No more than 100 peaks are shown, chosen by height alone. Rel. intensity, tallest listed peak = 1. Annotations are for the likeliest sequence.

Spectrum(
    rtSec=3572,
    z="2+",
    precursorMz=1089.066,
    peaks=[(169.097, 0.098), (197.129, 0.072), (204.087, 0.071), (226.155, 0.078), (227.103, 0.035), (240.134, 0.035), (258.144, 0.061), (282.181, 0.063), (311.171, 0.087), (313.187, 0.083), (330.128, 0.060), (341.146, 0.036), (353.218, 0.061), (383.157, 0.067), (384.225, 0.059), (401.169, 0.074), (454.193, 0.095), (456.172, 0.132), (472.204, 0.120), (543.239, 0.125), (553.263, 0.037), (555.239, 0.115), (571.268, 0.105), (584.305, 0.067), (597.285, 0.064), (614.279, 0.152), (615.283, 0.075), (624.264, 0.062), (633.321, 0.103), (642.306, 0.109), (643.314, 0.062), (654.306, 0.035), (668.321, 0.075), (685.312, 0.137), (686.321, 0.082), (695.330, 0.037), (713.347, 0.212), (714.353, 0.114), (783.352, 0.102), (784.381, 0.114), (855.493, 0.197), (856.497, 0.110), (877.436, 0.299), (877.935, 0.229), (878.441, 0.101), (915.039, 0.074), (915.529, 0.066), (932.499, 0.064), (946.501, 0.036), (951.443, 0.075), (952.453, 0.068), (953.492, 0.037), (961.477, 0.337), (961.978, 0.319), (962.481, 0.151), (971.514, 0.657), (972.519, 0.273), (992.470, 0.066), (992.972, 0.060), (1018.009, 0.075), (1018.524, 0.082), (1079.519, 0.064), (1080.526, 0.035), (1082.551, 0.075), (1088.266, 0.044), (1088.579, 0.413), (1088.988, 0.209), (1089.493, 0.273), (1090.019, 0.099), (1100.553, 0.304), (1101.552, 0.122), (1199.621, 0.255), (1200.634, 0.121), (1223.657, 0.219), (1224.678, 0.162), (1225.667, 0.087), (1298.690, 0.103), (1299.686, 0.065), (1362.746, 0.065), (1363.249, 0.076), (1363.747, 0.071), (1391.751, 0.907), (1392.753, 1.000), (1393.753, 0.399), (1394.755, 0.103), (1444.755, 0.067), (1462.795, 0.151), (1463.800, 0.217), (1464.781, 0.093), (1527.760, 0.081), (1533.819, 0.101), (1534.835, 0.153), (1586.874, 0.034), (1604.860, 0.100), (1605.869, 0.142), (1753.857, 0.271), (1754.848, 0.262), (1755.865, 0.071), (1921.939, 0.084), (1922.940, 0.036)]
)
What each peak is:
ion	m/z
y5	633.32
y8	971.51
y9	1100.55
y10	1199.62
y11	1298.69
y13	1527.76
y15	1753.86
y15++	877.44
y17	1921.94
y17++	961.48
y18++	1018.01
b4	353.22
y2-NH3	258.14
y8-H2O	953.49
y9-H2O	1082.55
internal ALP	282.18
internal PEN	341.15
internal PEND	456.17
internal PENDV	555.24
internal PAPEND	624.26
internal PENDVV	654.31
y15++ iso1	877.94
y15++ iso2	878.44
y17++ iso1	961.98
y17++ iso2	962.48
y8 iso1	972.52
y9 iso1	1101.55
y10 iso1	1200.63
y11 iso1	1299.69
y15 iso1	1754.85
y15 iso2	1755.87
y17 iso1	1922.94
Sequence: AALPAPENDVVEPQLTQEQK - 90%
Mods: none | Calculated mass: 2176.1012 Da | Intensity explained: 36% | Backbone bonds with an ion: 10 of 19 | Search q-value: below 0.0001 | Order not fixed by the main ion series: P6-E7, N8-D9, P13-L15, T16-K20

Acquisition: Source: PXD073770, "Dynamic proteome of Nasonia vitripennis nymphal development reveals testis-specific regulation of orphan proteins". Origin (species): Nasonia vitripennis. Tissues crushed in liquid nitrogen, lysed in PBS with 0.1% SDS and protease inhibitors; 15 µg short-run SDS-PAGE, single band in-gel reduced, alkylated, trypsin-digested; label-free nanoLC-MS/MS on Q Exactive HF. Enzyme used for proteolysis: trypsin. Instrument = Q Exactive HF.